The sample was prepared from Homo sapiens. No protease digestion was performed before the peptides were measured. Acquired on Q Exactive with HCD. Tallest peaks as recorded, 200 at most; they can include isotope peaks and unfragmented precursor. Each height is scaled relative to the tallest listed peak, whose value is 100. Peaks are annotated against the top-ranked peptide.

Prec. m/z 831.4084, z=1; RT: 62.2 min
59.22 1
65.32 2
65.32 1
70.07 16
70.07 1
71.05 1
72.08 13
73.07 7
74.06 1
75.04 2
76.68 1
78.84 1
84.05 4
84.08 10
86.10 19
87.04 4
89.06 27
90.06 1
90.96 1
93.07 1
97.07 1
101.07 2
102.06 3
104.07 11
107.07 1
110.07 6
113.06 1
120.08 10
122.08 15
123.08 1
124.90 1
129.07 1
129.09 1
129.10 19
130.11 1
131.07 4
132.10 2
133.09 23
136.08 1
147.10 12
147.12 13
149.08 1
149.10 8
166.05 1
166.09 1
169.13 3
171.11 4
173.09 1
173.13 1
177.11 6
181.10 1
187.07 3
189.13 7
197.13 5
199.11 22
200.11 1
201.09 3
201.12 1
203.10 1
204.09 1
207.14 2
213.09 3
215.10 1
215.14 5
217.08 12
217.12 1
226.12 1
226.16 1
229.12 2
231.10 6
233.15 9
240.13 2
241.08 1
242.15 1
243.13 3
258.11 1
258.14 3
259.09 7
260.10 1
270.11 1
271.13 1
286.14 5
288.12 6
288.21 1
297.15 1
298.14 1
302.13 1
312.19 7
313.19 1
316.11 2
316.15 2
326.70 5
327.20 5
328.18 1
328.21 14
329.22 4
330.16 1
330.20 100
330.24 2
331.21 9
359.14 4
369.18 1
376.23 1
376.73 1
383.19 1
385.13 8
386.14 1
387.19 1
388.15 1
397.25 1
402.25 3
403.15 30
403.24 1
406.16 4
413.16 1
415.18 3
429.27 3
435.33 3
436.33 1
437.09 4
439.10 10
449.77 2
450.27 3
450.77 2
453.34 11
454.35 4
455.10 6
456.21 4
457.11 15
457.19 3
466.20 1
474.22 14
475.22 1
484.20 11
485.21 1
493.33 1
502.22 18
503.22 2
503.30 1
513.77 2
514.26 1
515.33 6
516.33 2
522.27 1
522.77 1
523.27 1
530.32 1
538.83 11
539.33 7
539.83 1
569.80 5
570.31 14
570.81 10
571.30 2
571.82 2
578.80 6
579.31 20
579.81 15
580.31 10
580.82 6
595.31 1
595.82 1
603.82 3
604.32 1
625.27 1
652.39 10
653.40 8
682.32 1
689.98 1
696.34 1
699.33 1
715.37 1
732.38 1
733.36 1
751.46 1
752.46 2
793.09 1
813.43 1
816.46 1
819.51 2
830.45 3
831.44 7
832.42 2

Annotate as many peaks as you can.
132.10 = y1, 233.15 = y2, 330.20 = y3, 429.27 = y4, 217.08 = b2, 288.12 = b3, 403.15 = b4, 502.22 = b5, 215.14 = y2-18, 312.19 = y3-18, 385.13 = b4-18, 484.20 = b5-18, 474.22 = a5, 286.14 = ADV internal, 316.11 = EAD internal, 383.19 = ADVP internal, 415.18 = EADV internal, 70.07 = immonium P, 72.08 = immonium V, 74.06 = immonium T, 84.05 = immonium E-18, 86.10 = immonium L/I, 102.06 = immonium E, 313.19 = y3-18 isotope, 331.21 = y3 isotope, 386.14 = b4-18 isotope, 475.22 = a5 isotope, 485.21 = b5-18 isotope, 503.22 = b5 isotope

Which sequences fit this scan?
1. SEADVPTL (confidence 0.99)

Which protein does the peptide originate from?
Transient receptor potential cation channel subfamily M member 2 (TRPM2, O94759), residues 1205 to 1212.

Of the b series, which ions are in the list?
b2, b3, b4 and b5.

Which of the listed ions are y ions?
y1, y2, y3 and y4.